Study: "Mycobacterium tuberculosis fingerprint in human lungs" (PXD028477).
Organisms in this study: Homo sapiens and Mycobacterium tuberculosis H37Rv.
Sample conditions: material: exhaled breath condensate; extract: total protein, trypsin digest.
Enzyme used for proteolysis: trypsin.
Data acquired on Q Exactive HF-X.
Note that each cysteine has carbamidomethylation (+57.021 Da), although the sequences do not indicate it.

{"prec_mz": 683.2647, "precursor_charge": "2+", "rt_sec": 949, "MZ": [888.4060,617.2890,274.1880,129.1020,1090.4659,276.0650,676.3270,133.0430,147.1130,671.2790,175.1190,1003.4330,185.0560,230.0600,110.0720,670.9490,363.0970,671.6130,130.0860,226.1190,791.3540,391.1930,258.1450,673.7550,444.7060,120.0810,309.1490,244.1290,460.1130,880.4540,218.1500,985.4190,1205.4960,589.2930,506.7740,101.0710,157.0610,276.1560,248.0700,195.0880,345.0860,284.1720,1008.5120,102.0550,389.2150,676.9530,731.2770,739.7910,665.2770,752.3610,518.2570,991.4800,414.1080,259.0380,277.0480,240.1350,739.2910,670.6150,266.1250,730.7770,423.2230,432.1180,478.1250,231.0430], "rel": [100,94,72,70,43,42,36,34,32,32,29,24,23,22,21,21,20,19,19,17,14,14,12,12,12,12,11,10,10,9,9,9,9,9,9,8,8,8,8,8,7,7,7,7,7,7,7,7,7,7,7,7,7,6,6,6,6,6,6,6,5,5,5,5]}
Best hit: CDSS(+27.99)PDSAEDVR
Est. probability: 90%
Modifications: formylation on S4; Formula: C51H80N16O26S; Monoisotopic mass: 1364.5150 Da; Mass error: -0.1 ppm; Matched intensity: 45%; Order not fixed by the main ion series: none
Peak annotations:
888.41  y8
274.19  y2
1090.47  y10
276.07  b2
676.33  y6
133.04  a1
175.12  y1
1003.43  y9
363.10  b3
791.35  y7
444.71  y8++
460.11  b4-H2O
985.42  y9-H2O
1205.50  y11
589.29  y5
248.07  a2
345.09  b3-H2O
102.06  imm(E)
389.22  y3
518.26  y4
478.13  b4